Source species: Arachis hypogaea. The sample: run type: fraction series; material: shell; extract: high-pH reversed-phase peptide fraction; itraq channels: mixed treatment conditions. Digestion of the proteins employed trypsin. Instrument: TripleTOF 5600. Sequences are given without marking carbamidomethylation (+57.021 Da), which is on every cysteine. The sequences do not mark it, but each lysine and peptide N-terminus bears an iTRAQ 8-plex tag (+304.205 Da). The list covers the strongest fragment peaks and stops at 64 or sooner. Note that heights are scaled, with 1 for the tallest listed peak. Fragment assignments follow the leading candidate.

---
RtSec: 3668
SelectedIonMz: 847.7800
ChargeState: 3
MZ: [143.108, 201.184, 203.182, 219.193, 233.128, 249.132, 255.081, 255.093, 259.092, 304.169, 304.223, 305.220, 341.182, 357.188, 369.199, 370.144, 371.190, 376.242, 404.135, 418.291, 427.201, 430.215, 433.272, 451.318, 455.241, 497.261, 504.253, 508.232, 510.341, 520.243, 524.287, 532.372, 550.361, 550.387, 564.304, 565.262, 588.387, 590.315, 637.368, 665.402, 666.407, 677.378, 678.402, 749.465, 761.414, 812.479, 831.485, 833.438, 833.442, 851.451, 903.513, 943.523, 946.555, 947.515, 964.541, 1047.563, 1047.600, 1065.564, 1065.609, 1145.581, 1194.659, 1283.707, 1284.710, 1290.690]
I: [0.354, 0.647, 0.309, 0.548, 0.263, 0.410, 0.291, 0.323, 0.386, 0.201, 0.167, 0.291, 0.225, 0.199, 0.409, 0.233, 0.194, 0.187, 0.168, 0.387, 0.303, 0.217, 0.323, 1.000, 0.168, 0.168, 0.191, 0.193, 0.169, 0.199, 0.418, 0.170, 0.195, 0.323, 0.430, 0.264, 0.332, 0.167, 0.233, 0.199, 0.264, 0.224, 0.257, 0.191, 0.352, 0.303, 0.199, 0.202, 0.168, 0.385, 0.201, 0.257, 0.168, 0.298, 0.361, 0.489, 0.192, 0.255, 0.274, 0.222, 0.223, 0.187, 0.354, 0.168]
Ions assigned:
- y_1, 451.318
- y_2, 550.387
- y_3, 665.402
- y_4, 812.479
- y_5, 943.523
- y_7, 1145.581
- b_1, 433.272
- b_2, 564.304
- b_5, 851.451
- b_6, 964.541
- b_7, 1065.609
- b_9, 1283.707
- y_2-H2O, 532.372
- b_5-H2O, 833.442
- b_6-NH3, 947.515
- b_7-H2O, 1047.563
- b_8-H2O, 1194.659
Sequence: QMLSSLTFAISDMFDVK
Probability: 0.99
Formula: C100[13C]14H185N25[15N]2O33S2; Calculated mass: 2540.3480 Da